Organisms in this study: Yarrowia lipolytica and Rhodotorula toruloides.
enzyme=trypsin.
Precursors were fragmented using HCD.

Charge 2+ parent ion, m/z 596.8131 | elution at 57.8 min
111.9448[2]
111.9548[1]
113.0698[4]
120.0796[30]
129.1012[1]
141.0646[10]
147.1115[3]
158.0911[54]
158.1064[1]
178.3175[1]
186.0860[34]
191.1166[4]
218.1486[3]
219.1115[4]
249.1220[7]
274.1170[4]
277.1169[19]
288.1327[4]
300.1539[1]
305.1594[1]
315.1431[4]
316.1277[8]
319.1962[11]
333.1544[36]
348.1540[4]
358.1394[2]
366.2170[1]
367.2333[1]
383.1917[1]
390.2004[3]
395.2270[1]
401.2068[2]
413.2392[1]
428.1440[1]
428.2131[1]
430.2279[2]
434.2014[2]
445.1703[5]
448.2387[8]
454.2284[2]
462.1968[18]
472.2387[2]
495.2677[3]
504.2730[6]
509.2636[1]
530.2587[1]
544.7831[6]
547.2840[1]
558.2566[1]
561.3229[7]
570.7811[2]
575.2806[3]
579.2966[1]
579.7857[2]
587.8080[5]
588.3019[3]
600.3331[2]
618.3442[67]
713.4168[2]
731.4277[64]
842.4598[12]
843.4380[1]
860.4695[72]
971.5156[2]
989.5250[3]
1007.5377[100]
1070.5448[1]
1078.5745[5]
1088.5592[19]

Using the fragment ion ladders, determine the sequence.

Precursor m/z = 596.8131, charge = 2+, neutral mass = 1191.612 Da.

y series from the C-terminal end, starting value H2O + H+ (19.018):
y1 147.1115: +128.0937 = K
y2 218.1486: +71.0371 = A
y3 319.1962: +101.0476 = T
y4 448.2387: +129.0425 = E
y5 561.3229: +113.0842 = L/I
y6 618.3442: +57.0213 = G
y7 731.4277: +113.0835 = L/I
y8 860.4695: +129.0418 = E
y9 1007.5377: +147.0682 = F
y10 1078.5745: +71.0368 = A
End of the y ladder to MH+: 114.04 = N

b ions read from the N-terminal end; the starting point is a proton (1.007):
b2 186.0860: +185.0787 = a gap consistent with A + N, or G + Q
b3 333.1544: +147.0684 = F
b4 462.1968: +129.0424 = E
b5 575.2806: +113.0838 = L/I

matched_peptide = NAFEIGLETAK; calculated_mass = 1191.614 Da. The masses do not tell L from I, so that choice is not read from the ladders.

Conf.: firm
Interpreted peaks:
147.1115: y1
218.1486: y2
319.1962: y3
448.2387: y4
561.3229: y5
618.3442: y6
731.4277: y7
366.2170: y7²⁺
860.4695: y8
1007.5377: y9
504.2730: y9²⁺
1078.5745: y10
186.0860: b2
333.1544: b3
462.1968: b4
575.2806: b5
129.1012: y1-H2O
430.2279: y4-H2O
600.3331: y6-H2O
713.4168: y7-H2O
842.4598: y8-H2O
843.4380: y8-NH3
989.5250: y9-H2O
495.2677: y9-H2O²⁺
315.1431: b3-H2O
316.1277: b3-NH3
445.1703: b4-NH3
558.2566: b5-NH3
158.0911: a2
305.1594: a3
434.2014: a4
547.2840: a5
587.8080: prec-H2O²⁺
588.3019: prec-NH3²⁺
191.1166: AF-CO internal
219.1115: AF internal
249.1220: FE-CO internal
277.1169: FE internal
300.1539: EIG internal
348.1540: AFE internal
390.2004: FEI internal
413.2392: EIGL internal
120.0796: Imm-F